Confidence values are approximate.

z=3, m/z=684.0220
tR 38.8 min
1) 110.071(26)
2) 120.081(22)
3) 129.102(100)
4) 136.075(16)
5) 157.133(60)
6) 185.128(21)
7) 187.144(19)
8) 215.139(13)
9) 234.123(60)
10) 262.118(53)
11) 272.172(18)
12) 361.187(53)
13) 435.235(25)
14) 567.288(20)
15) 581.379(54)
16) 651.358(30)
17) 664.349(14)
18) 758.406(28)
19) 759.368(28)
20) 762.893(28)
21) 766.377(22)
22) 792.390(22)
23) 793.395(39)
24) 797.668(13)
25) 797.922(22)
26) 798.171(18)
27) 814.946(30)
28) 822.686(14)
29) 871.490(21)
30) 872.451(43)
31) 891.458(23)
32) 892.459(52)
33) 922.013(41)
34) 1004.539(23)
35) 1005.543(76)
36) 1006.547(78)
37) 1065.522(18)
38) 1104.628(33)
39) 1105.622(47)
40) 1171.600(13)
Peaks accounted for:
* 766.377 = y7
* 1065.522 = y10 +ADL
* 759.368 = b7
* 872.451 = b8 +L
* 1171.600 = b11 +LAD
* 129.102 = y1-18
Rank 1: SRGDLETLLADLSAGM[Oxidation]KEK (fairly high, 90%)
Elemental formula: C85H148N24O32S
Calculated monoisotopic mass: 2049.0412 Da
Precursor mass error: +1.4 ppm
Bonds covered: 5 of 18
Source protein: Sel1 domain protein repeat-containing protein (Amuc_2163, B2UPU2)
Order taken from the database: S1-T7, A10-D11, S13-K19
Further peaks fit a co-eluting peptide: NFVLVELDYPR [z=2] - b2 262.118, y2 272.172, b3 361.187, y3 435.235, y6 792.390, y7 891.458, y8 1004.539

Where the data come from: The specimen is from Akkermansia muciniphila ATCC BAA-835. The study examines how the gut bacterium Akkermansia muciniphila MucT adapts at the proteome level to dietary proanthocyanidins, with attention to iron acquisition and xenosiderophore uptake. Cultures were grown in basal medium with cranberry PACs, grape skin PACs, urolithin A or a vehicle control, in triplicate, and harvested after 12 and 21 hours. Sample conditions: strain: MucT (ATCC BAA-835); material: cells; medium: basal medium; treatment: vehicle control; time: 12 h. The digest was prepared with trypsin. The measurements used Orbitrap Exploris 480 as the mass spectrometer and HCD for fragmentation.